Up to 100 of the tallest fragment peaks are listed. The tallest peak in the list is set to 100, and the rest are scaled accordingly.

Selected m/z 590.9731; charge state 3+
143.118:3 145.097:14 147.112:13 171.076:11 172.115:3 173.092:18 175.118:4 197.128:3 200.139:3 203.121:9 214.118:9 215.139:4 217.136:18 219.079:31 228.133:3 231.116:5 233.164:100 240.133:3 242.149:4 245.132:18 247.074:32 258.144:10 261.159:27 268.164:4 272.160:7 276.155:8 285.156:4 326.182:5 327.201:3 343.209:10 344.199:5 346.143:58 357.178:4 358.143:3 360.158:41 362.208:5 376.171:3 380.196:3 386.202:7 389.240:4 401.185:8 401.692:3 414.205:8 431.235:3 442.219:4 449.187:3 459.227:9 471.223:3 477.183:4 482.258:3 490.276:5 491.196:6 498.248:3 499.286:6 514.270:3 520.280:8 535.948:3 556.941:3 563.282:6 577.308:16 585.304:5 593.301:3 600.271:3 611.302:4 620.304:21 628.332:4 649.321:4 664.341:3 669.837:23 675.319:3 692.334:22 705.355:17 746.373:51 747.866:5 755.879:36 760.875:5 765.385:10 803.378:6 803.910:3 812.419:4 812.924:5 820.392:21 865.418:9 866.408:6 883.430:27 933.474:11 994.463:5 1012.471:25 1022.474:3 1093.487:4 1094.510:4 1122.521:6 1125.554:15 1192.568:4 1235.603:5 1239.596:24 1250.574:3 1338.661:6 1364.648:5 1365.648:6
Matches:
1. FLTAVNLEHPEMLEK 99%
Mods: none
Theoretical neutral mass: 1769.9022 Da
Error: -2.7 ppm
Matched intensity: 58%
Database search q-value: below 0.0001
Taxon: Homo sapiens
Residues the ladder does not order: none
Interpreted peaks: 145.097 is int. TA-CO; 147.112 is y1; 173.092 is int. TA; 197.128 is int. LT-H2O; 200.139 is int. NL-CO; 214.118 is int. VN; 215.139 is int. LT; 217.136 is int. ML-CO; 228.133 is int. NL; 233.164 is a2; 245.132 is int. ML; 258.144 is y2-H2O; 261.159 is b2; 272.160 is int. TAV; 276.155 is y2; 285.156 is int. AVN; 327.201 is int. VNL; 344.199 is b3-H2O; 357.178 is int. NLE; 358.143 is int. PEM; 362.208 is b3; 386.202 is int. TAVN; 389.240 is y3; 442.219 is y7++; 471.223 is int. PEML; 520.280 is y4; 563.282 is y9++; 585.304 is precursor-NH3+++; 600.271 is int. PEMLE; 611.302 is y10-H2O++; 620.304 is y10++; 649.321 is y5; 669.837 is y11++; 705.355 is y12++; 746.373 is y6; 755.879 is y13++; 812.419 is y14++; 812.924 is y14++ M+1; 865.418 is y7-H2O; 866.408 is y7-NH3; 883.430 is y7; 994.463 is y8-H2O; 1012.471 is y8; 1125.554 is y9; 1239.596 is y10; 1338.661 is y11; 1364.648 is b12-H2O; 1365.648 is b12-NH3

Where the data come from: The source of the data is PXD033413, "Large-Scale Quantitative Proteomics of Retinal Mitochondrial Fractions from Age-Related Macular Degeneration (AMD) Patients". The sample was obtained from Homo sapiens. Recorded for this sample: material: retinal pigment epithelium, organelle-enriched fraction; clinical group: early AMD (Minnesota Grading System stage 2). Digestion: trypsin. The mass spectrometer used for acquisition was Orbitrap Fusion Lumos.